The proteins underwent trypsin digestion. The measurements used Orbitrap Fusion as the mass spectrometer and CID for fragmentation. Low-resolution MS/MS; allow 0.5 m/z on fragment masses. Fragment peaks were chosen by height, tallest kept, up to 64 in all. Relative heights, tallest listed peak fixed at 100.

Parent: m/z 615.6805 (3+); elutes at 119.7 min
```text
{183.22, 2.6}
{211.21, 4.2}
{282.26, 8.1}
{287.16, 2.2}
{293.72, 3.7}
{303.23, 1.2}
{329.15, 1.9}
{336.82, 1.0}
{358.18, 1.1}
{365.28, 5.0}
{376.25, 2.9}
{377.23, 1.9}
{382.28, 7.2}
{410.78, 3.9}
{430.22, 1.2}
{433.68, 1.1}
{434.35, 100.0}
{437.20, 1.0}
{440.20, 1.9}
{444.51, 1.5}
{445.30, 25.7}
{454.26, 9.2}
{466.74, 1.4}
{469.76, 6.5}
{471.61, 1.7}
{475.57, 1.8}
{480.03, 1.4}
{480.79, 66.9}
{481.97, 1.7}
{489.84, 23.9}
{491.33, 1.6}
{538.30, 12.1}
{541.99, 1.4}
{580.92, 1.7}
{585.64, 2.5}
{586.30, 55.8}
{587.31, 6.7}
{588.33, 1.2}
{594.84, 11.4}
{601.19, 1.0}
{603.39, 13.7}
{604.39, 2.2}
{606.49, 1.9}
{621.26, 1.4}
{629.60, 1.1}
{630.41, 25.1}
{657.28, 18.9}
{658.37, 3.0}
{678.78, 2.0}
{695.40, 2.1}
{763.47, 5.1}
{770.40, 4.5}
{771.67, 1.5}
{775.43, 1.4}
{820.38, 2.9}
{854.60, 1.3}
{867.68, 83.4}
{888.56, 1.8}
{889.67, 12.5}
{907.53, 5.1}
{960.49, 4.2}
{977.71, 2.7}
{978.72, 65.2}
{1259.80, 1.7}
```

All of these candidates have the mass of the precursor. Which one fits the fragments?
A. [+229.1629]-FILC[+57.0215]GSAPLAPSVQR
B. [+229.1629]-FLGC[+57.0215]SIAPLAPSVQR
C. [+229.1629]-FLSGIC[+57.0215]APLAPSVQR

A, namely [+229.1629]-FILC[+57.0215]GSAPLAPSVQR. Matching the b and y ions to the spectrum gives 19 for A, 15 for B and 16 for C.

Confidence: 99%
Peak assignments: 293.72 is y5^2, 382.28 is b4^2, 410.78 is b5^2, 434.35 is y8^2, 454.26 is b6^2, 469.76 is y9^2, 480.79 is b7-H2O^2, 489.84 is b7^2, 538.30 is b8^2, 586.30 is y5, 587.31 is y5 13C, 594.84 is b9^2, 603.39 is b3, 604.39 is b3 13C, 630.41 is b10^2, 657.28 is y6, 658.37 is y6 13C, 763.47 is b4, 770.40 is y7, 820.38 is b5, 867.68 is y8, 907.53 is b6, 960.49 is b7-H2O, 978.72 is b7